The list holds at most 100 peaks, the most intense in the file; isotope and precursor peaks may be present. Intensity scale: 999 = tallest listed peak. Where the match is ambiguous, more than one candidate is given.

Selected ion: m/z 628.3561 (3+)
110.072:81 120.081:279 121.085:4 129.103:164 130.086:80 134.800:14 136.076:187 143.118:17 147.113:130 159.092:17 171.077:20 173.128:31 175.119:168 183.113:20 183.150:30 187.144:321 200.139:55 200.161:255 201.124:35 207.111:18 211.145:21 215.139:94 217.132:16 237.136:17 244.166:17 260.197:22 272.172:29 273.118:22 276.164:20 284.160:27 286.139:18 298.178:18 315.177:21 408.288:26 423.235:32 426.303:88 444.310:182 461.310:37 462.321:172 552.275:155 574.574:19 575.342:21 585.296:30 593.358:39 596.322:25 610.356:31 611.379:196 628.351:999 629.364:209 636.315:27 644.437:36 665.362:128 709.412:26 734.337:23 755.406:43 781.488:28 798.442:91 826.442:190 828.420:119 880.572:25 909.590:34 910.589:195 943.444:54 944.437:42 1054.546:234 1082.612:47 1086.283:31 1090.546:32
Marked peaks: 147.113 [y1 +K]; 260.197 [y2 +I]; 187.144 [y3²⁺ +L]; 644.437 [y6 +TGI]; 781.488 [y7 +H]; 880.572 [y8 +V]; 1082.612 [y10 +SD]; 215.139 [b2 +TL]; 129.103 [y1-H2O]; 130.086 [y1-NH3]; 826.442 [y16-NH3²⁺]; 298.178 [b3-H2O]; 628.351 [p³⁺]; 286.139 [int(LGD)]; 110.072 [imm(H)]
What it could be:
#1 TLTSLGDLSDVHTGILIK (confidence 0.90)
Modifications: none; Elemental formula: C83H143N21O28; Calculated monoisotopic mass: 1882.0411 Da; Mass error: +2.8 ppm; Bond coverage: 8 of 17; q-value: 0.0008; Organism: Apis mellifera; Neutral mass: 1882.046 Da

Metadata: Taxon: Apis mellifera. Enzyme: trypsin. MS/MS acquired on Q Exactive.